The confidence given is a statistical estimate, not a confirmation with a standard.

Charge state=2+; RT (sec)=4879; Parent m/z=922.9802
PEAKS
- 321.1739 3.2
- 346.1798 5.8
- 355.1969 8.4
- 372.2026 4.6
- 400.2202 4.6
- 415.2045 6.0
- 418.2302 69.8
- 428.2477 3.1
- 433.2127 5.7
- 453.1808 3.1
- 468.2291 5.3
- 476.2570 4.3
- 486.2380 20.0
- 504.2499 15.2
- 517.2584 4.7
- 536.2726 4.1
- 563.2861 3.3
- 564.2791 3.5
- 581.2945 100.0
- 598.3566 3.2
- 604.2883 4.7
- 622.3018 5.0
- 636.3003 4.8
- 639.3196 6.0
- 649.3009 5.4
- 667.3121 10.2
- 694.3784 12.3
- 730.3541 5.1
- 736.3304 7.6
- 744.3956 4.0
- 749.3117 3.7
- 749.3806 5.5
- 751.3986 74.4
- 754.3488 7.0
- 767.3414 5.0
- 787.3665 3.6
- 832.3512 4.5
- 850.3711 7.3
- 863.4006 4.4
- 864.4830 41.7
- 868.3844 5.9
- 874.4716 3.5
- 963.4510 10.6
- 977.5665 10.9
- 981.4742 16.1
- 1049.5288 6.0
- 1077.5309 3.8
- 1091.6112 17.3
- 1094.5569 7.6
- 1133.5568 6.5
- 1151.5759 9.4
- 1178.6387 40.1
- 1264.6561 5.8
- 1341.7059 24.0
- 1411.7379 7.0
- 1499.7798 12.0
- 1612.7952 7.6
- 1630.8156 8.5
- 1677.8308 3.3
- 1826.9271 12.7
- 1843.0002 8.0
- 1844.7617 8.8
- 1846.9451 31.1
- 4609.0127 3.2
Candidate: TLMSAYSNLVGLYPTSK (confidence 99%)
Modifications: none
Monoisotopic mass: 1843.9390 Da
Precursor mass error: +3.7 ppm
Explained intensity: 37%
Backbone bonds with an ion: 8 of 16
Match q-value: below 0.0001
Neutral mass: 1843.946 Da
Order not shown by the fragments: T1-L2, V10-K17
Ions assigned:
- y_8, 864.48
- y_9, 977.57
- y_10, 1091.61
- y_11, 1178.64
- y_12, 1341.71
- y_14, 1499.78
- y_15, 1630.82
- b_3, 346.18
- b_4, 433.21
- b_5, 504.25
- b_6, 667.31
- b_7, 754.35
- b_8, 868.38
- b_9, 981.47
- y_15-H2O, 1612.80
- b_4-H2O, 415.20
- b_5-H2O, 486.24
- b_6-H2O, 649.30
- b_7-H2O, 736.33
- b_8-H2O, 850.37
- a_5, 476.26
- a_6, 639.32
- internal MSAY, 453.18

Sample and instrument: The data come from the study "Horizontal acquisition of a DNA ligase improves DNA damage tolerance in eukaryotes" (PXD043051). The sample analysed here came from Adineta vaga. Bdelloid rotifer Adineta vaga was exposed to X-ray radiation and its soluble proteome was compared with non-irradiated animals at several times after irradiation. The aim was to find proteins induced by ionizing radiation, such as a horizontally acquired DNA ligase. The sample: material: whole animal soluble protein extract. Digest: trypsin. The mass spectrometer was timsTOF Pro.